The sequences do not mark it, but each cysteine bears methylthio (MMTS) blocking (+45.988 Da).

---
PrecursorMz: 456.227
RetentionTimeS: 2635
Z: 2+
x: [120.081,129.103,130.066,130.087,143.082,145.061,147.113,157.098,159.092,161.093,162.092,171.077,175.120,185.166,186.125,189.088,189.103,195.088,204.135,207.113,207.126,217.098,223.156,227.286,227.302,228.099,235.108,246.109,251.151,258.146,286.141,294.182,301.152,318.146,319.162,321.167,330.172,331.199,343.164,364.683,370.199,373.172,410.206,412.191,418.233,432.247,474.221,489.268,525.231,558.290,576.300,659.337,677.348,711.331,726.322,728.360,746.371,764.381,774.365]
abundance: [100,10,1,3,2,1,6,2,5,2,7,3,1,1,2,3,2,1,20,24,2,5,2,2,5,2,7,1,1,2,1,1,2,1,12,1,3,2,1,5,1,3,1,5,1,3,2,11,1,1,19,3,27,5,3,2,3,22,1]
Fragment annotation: 147.113 y1 +K, 204.135 y2 +G, 319.162 y3 +D, 432.247 y4 +L, 489.268 y5 +G, 576.300 y6 +S, 677.348 y7 +T, 764.381 y8 +S, 235.108 b2 +FS, 129.103 y1-H2O, 130.087 y1-NH3, 186.125 y2-H2O, 301.152 y3-H2O, 558.290 y6-H2O, 659.337 y7-H2O, 330.172 y7-H2O^2, 746.371 y8-H2O, 217.098 b2-H2O, 318.146 b3-H2O, 207.113 a2, 145.061 SG internal, 161.093 ST-CO internal, 171.077 ST-H2O internal, 189.088 ST internal, 228.099 TSG-H2O internal, 246.109 TSG internal, 258.146 SGL internal, 286.141 GLD internal, 343.164 GLDG internal, 373.172 SGLD internal, 120.081 F immonium
Top hit: FSTSGLDGK
Match probability: 0.99
PTMs: none | Calculated mass: 910.4396 Da | Share of listed intensity explained: 82% | Cleavages seen: 8 of 8 | Stretches of unproven order: none

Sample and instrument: Material from Arabidopsis thaliana was analysed. Enzymatic digestion was performed using trypsin. Instrument and fragmentation method: Orbitrap Exploris 480, HCD.